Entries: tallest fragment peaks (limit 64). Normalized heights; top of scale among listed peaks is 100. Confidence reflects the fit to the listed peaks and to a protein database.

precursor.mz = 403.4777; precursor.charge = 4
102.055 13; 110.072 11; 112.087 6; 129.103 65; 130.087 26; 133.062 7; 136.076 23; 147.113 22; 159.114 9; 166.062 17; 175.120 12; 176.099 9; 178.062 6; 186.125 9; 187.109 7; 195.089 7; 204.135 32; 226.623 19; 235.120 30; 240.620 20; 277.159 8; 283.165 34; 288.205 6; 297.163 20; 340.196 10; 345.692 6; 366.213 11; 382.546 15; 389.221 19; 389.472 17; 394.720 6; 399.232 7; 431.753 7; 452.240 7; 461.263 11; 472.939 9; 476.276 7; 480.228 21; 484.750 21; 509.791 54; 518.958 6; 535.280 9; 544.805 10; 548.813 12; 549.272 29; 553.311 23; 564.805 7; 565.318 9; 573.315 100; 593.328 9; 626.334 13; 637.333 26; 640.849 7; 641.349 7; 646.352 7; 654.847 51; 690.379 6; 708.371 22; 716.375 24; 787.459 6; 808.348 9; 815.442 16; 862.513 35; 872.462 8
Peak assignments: 147.113 y1, 204.135 y2, 461.263 y8²⁺, 509.791 y9²⁺, 340.196 y9³⁺, 472.939 y12³⁺, 389.221 y13⁴⁺, 195.089 b2, 176.099 b3²⁺, 240.620 b4²⁺, 297.163 b5²⁺, 345.692 b6²⁺, 573.315 b10²⁺, 382.546 b10³⁺, 654.847 b11²⁺, 129.103 y1-H2O, 130.087 y1-NH3, 186.125 y2-H2O, 187.109 y2-NH3, 564.805 b10-NH3²⁺, 553.311 int PIRAD, 716.375 int PIRADY, 102.055 E immonium, 110.072 H immonium, 112.087 R-NH3 immonium, 136.076 Y immonium, 389.472 y13⁴⁺+i
Rank 1: GHRELPIRADYVGK (0.99)
Modified residues: none; Precursor error: +7.9 ppm; Intensity explained: 56%; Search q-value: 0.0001

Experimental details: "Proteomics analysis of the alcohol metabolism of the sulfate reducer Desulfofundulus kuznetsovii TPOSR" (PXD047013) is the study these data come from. Organism of origin: Desulfofundulus sp. TPOSR. Recorded for this sample: strain: TPOSR (DSM 110707); genome: GCF_011393055.1; material: cells; treatment: lactate (20 mM) as electron donor; time: mid-exponential phase. The protease used was trypsin. These are HCD spectra acquired on Orbitrap Exploris 480.